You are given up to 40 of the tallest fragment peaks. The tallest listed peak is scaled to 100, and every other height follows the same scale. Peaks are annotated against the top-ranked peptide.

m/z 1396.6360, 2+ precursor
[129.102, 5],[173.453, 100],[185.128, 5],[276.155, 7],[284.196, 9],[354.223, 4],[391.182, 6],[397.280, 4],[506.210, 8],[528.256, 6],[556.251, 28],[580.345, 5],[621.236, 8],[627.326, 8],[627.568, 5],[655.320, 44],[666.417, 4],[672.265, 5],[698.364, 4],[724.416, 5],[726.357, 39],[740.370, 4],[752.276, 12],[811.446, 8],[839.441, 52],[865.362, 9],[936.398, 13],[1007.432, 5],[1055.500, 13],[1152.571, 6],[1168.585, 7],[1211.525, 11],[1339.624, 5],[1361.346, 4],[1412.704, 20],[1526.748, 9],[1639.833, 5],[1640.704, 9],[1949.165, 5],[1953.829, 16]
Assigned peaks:
276.16	y2 +EK
391.18	y3 +D
506.21	y4 +D
621.24	y5 +D
752.28	y6 +M
865.36	y7 +L
936.40	y8 +A
1007.43	y9 +A
1211.53	y11 +GF
1640.70	y14 +GWW
1953.83	y17 +PTD
556.25	b5
655.32	b6 +V
726.36	b7 +A
839.44	b8 +L
1152.57	b11 +PTD
129.10	y1-H2O
528.26	a5
627.33	a6
698.36	a7
811.45	a8
185.13	int. AL
284.20	int. VAL
Best hit: N[+0.9840]GVFHVALPTDGWWGFAALMDDDEK
Reliability: strong
Modifications: deamidation on N1 | Monoisotopic mass: 2791.2588 Da | Error: -0.5 ppm | Matched intensity: 61% | Bond coverage: 14 of 24 | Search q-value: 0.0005 | From protein: Periplasmic component of nickel/cobalt ECF transporter, NikK (SMUL_1631, A0AA86AMC1) | Location: 200-224

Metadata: Organisms in this study: Sulfurospirillum multivorans and Sulfurospirillum cavolei NBRC 109482. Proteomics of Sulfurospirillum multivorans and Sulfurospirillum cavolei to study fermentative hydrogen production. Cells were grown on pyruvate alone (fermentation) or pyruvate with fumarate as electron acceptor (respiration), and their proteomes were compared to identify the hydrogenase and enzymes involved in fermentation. The sample: material: cells; extract: crude extract, short SDS gel cleanup. The protease used was trypsin. MS2 spectra: HCD, acquired on Orbitrap Fusion.